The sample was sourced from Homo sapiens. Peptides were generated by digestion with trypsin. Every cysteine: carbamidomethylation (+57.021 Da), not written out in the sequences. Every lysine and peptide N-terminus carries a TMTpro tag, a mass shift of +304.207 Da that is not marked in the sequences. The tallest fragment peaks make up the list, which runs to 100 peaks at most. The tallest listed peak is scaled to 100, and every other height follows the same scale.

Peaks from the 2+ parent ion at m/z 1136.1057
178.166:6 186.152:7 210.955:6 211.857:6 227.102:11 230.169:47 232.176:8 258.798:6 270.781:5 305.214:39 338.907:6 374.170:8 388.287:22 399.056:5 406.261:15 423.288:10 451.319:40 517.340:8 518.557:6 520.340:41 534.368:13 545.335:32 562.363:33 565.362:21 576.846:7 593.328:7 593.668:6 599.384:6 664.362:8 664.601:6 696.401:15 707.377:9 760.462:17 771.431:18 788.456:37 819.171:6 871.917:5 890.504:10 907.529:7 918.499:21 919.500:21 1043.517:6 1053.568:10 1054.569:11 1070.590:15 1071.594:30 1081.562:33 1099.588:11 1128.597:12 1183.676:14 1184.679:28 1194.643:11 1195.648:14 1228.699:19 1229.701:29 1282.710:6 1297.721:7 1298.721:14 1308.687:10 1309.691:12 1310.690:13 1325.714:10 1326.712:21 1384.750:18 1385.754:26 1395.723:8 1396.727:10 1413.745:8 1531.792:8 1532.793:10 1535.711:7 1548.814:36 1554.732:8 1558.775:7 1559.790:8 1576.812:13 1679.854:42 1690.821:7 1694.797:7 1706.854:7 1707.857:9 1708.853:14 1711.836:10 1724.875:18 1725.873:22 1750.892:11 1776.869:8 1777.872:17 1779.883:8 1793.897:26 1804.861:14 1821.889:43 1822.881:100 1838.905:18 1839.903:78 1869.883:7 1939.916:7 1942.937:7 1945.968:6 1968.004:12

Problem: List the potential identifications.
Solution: TRPEFYLNSYMNK, 0.99

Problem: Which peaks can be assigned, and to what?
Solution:
305.214 → intact tag
374.170 → internal PEF
406.261 → b1
451.319 → y1
534.368 → a2
545.335 → b2-NH3
562.363 → b2
565.362 → y2
696.401 → y3
760.462 → a4
771.431 → b4-NH3
788.456 → b4
918.499 → b5-NH3
919.500 → b5-NH3 M+1
1043.517 → y6-NH3
1081.562 → b6-NH3
1194.643 → b7-NH3
1195.648 → b7-NH3 M+1
1297.721 → a8
1308.687 → b8-NH3
1309.691 → b8-NH3 M+1
1310.690 → b8-NH3 M+2
1325.714 → b8
1395.723 → b9-NH3
1396.727 → b9-NH3 M+1
1558.775 → b10-NH3
1559.790 → b10-NH3 M+1
1706.854 → b11
1707.857 → b11 M+1
1708.853 → b11 M+2

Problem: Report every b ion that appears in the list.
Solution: b1, b2, b4, b8 and b11.

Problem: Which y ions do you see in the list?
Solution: y1, y2 and y3.

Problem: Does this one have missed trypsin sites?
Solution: Missed sites: 0.

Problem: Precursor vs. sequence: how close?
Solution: The calculated m/z is 1136.1080, so the error is -2.0 ppm.